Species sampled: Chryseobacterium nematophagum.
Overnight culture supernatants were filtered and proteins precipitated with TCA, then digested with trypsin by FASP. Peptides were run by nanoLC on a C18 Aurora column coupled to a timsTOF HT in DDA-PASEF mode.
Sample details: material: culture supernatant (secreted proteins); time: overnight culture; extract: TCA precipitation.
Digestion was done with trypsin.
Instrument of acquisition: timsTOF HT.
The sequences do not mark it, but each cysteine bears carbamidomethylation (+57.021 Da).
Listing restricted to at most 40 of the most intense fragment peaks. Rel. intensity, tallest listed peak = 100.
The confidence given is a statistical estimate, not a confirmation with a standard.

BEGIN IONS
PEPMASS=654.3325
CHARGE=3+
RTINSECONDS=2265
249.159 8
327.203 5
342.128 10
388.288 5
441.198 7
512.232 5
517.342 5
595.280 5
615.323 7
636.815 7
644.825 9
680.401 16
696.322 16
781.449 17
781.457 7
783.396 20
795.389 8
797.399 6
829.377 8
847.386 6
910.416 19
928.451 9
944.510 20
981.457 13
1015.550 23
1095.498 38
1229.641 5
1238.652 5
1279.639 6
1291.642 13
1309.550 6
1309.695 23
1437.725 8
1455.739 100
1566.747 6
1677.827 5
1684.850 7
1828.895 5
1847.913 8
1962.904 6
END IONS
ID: LYTQPEDVAYTYEKLK
Match probability: 99%
Lower-ranked matches: none close
Modifications: none | Molecular formula: C91H137N19O29 | Error: -3.7 ppm | Stretches of unproven order: T3-Q4, P5-E6, K14-K16
Peak assignments:
* 249.159 = a_2
* 388.288 = y_3
* 441.198 = int(PEDV)
* 517.342 = y_4
* 615.323 = y_10(2+)
* 680.401 = y_5
* 781.449 = y_6
* 783.396 = y_13-H2O(2+)
* 829.377 = b_7-H2O
* 847.386 = b_7
* 928.451 = b_8-H2O
* 944.510 = y_7
* 1015.550 = y_8
* 1229.641 = y_10
* 1437.725 = y_12-H2O
* 1455.739 = y_12
* 1684.850 = y_14
* 1847.913 = y_15